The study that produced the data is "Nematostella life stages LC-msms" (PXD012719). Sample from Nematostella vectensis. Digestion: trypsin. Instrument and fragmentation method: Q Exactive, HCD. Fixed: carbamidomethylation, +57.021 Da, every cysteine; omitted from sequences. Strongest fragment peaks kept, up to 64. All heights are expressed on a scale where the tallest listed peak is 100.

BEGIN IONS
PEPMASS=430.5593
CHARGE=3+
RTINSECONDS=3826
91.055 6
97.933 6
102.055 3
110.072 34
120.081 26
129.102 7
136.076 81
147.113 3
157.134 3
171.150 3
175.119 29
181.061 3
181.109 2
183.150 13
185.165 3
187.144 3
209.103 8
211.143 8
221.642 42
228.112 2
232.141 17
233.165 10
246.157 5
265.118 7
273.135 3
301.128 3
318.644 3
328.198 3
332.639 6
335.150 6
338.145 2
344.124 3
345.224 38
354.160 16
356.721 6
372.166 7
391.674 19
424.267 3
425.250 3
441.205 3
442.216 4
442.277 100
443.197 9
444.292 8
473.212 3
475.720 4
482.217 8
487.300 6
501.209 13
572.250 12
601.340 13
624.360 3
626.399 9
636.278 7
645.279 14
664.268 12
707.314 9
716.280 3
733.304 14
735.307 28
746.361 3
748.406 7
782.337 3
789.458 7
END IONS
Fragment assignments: 442.277 y4, 136.076 immonium Y, 221.642 y4^2, 345.224 y3, 110.072 immonium H, 175.119 y1, 735.307 b6, 232.141 y2, 183.150 internal IP-CO, 501.209 b4, 664.268 b5, 626.399 y6, 707.314 a6, 209.103 internal AH, 211.143 internal IP, 789.458 y7, 265.118 a2, 372.166 internal AHY, 636.278 a5, 332.639 b5^2, 102.055 immonium E, 273.135 internal HY-CO, 425.250 y4-NH3, 328.198 y3-NH3, 424.267 y4-H2O, 301.128 internal HY, 473.212 a4, 338.145 internal EAH, 181.109 internal AH-CO
Interpretation: YEAHYAIPIGR
P(correct): 0.99
PTMs: none
Formula: C60H88N16O16
Theoretical neutral mass: 1288.6564 Da
Bond coverage: 7 of 10
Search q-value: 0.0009
Protein match: 40S ribosomal protein S8 (NEMVEDRAFT_v1g195152, A7T0C1)
Specificity: one end was not made by the enzyme
Order not shown by the fragments: Y1-H4